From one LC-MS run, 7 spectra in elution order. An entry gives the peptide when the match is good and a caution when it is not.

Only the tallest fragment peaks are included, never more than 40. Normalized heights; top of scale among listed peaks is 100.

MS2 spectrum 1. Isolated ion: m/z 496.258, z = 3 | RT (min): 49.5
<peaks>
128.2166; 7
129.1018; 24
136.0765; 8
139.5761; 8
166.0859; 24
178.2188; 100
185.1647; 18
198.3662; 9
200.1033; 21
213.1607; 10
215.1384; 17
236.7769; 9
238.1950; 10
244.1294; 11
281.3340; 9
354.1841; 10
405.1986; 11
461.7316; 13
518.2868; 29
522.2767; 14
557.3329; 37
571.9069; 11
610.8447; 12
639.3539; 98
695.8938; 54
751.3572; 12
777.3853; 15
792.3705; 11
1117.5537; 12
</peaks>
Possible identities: {"AQLMK[+114.0429]EDPELAK": "moderate"}
Peak identities: 129.1018 (y(1)-H2O), 200.1033 (b(2)), 522.2767 (y(8)²⁺), 557.3329 (y(5))

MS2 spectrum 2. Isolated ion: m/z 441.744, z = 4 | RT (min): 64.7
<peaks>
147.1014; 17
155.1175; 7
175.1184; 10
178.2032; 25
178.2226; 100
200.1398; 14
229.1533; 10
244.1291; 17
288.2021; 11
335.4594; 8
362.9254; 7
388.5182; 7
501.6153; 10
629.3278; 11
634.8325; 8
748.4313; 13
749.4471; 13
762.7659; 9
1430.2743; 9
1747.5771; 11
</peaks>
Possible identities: none found

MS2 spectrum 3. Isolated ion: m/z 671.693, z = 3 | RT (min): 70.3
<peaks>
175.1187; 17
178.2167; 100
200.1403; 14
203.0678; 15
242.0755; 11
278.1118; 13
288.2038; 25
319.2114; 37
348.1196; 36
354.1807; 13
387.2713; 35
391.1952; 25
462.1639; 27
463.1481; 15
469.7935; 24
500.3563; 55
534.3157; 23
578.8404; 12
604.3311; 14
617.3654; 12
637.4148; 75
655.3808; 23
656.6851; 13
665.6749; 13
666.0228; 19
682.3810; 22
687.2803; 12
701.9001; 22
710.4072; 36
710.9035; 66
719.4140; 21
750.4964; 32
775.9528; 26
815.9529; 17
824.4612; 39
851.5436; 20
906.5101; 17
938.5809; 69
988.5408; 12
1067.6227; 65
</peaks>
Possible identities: unassigned

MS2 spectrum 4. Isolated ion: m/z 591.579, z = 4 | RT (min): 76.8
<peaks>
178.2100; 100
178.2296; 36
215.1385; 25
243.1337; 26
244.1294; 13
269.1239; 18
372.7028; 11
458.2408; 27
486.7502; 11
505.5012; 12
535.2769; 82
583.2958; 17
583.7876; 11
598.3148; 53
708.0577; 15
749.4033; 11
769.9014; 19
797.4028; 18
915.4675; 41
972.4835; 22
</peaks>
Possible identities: {"ELLLDKLLETPSTLHDQK[+114.0429]R": "low"}
Peak identities: 215.1385 (a(2)), 243.1337 (b(2)), 598.3148 (y(9)²⁺), 769.9014 (y(12)²⁺), 797.4028 (y(5))

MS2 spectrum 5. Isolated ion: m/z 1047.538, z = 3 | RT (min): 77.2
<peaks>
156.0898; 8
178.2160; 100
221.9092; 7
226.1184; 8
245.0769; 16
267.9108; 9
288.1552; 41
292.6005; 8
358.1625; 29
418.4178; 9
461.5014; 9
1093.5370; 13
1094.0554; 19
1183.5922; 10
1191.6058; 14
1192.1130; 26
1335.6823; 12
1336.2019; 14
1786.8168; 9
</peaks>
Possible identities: no peptide assigned

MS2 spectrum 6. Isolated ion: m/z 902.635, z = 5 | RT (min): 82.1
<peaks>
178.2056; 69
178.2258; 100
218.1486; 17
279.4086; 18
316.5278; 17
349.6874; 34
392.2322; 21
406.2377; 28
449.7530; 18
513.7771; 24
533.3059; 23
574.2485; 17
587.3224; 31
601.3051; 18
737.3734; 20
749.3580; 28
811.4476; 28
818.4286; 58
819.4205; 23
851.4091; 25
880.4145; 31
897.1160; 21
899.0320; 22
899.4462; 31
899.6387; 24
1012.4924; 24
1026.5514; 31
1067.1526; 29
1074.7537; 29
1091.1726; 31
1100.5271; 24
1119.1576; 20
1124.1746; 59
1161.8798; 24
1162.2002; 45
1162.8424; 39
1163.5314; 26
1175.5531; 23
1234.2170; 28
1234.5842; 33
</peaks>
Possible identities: unassigned

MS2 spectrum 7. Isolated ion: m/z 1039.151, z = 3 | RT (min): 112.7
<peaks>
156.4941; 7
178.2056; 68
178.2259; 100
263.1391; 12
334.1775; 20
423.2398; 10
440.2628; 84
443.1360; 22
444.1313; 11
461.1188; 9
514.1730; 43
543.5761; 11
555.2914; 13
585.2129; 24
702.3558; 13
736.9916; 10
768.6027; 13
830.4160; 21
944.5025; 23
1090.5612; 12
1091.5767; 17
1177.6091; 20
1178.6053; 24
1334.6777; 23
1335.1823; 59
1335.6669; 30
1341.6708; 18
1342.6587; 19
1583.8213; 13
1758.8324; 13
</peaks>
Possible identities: unassigned

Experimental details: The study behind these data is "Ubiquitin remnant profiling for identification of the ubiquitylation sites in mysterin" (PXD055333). Species of origin: Homo sapiens. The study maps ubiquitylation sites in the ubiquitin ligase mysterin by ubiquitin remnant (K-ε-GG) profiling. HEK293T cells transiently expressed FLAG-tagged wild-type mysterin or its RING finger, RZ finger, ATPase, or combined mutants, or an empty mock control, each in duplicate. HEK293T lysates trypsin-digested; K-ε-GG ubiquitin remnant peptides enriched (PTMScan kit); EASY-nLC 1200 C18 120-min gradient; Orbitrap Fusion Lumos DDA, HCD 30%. Recorded for this sample: strain: HEK293T; material: cells; genotype: mysterin wild type overexpression; extract: K-ε-GG ubiquitin remnant peptide enrichment. The digesting enzyme was trypsin. For these measurements the instrument was Orbitrap Fusion Lumos and fragmentation was done by HCD.